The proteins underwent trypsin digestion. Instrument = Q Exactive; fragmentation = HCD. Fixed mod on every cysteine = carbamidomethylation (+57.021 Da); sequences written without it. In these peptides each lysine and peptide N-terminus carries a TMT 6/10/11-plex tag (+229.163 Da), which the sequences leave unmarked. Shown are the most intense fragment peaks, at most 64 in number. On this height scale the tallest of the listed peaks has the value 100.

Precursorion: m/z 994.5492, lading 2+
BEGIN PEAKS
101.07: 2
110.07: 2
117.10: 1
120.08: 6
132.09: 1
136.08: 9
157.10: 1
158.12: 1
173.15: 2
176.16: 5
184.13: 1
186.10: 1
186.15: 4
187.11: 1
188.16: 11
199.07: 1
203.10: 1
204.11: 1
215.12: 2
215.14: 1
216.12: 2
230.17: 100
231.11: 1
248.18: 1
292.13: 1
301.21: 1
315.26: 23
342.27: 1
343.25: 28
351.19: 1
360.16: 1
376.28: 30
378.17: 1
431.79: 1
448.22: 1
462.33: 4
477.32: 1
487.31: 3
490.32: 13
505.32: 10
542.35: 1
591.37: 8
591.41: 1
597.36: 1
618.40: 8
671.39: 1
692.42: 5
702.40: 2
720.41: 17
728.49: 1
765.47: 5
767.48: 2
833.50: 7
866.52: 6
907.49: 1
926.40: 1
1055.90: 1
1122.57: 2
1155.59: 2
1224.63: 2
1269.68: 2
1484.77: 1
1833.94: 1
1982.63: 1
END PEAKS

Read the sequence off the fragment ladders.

Precursor at m/z 994.5492 and 2+, hence neutral mass 1987.084 Da.

Start at 19.018 (water plus a proton) and follow the y series from the C-terminus:
y1 376.28: +357.26 = K(+229.16)
y2 505.32: +129.04 = E
y3 618.40: +113.08 = L/I
y4 765.47: +147.07 = F
y5 866.52: +101.05 = T
y7 1155.59: +289.07 = a gap, perhaps C(+57.02) + E
Last y -> MH+ (whole peptide): 832.50 = a gap of unknown composition

b ladder, starting at 1.007 for a proton, read from the N-terminus:
b1 343.25: +342.24 = L/I with the terminal +229.16
b2 490.32: +147.07 = F
b3 591.37: +101.05 = T
b4 720.41: +129.04 = E
b5 833.50: +113.09 = L/I
b7 1122.57: +289.07 = a gap, perhaps C(+57.02) + E

These steps get as far as LFTEL[289.07]TFLEK, leaving the gaps open. Each L may be isoleucine.

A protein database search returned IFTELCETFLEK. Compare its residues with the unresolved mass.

The gap of 289.07 is C[Carbamidomethyl]E, calculated 289.073.
Total: 1987.074 Da calculated, 1987.084 Da from the precursor.

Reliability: 99%
Assigned peaks:
cleaved tag 230.17
y1 376.28
b1 343.25
a1 315.26
b4 720.41
b2 490.32
y2 505.32
y3 618.40
b3 591.37
b5 833.50
y5 866.52
imm. F 120.08
a4 692.42
y4 765.47
a2 462.33
y2-H2O 487.31
b4-H2O 702.40
b7 1122.57
y7 1155.59
int(FTE) 378.17
int(FTE-H2O) 360.16